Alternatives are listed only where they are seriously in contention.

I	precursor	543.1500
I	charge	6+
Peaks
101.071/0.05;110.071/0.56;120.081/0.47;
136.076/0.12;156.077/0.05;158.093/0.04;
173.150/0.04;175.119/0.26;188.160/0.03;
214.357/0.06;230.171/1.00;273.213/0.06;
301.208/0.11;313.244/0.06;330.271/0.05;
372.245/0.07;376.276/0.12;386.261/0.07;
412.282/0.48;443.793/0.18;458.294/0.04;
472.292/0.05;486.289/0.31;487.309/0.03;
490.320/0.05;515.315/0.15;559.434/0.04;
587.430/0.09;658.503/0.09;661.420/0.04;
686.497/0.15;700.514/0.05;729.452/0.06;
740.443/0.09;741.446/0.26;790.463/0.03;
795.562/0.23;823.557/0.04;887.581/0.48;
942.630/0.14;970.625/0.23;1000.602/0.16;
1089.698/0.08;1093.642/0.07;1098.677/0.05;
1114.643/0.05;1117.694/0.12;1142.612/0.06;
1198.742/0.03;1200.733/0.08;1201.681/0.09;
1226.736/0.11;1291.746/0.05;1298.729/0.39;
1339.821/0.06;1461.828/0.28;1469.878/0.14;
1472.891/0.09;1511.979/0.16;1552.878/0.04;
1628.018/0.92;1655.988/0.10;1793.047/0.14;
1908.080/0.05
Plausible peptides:
1. (tmt)-K(tmt)VHFFTQDHK(tmt)PSNPLEK(tmt)ER 99%
Molecular formula: C137[13C]16H241N35[15N]4O38 | From protein: Protein phosphatase 1A (PPM1A, P35813) | Order not shown by the fragments: T6-Q7, P14-L15, K17-E18
Peak labels:
tag ion: 230.171
imm H: 110.071
b3++: 412.282
imm F: 120.081
y9: 1298.729
b8: 1461.828
y1: 175.119
a3: 795.562
b4: 970.625
y6: 1000.602
b2: 686.497
y11: 1793.047
a4: 942.630
b5: 1117.694
y10: 1655.988
b1: 587.430
y8: 1201.681
a2: 658.503
a5: 1089.698
b6-H2O: 1200.733
y12: 1908.080
imm Q: 101.071
y7: 1114.643
b3: 823.557
y3: 661.420
a1: 559.434
y1-NH3: 158.093
y4: 790.463
internal-EK(tmt): 487.309

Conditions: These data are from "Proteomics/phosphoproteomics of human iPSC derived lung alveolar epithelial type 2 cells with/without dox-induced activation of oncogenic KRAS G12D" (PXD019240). Species of origin: Homo sapiens. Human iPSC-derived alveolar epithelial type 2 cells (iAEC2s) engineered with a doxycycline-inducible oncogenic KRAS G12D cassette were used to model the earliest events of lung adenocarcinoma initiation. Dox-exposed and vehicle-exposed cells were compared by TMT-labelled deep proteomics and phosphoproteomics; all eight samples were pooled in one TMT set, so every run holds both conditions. Conditions of this sample: strain: iPSC line with NKX2-1 GFP and SFTPC tdTomato reporters; material: iPSC-derived alveolar epithelial type 2 cells; genotype: doxycycline-inducible KRAS G12D in AAVS1; extract: whole proteome; tmt mix: doxycycline vs vehicle. The peptides result from digestion with trypsin. Instrument: Q Exactive HF-X. Processing: isotope clusters collapsed and converted to charge 1; other peaks left as measured.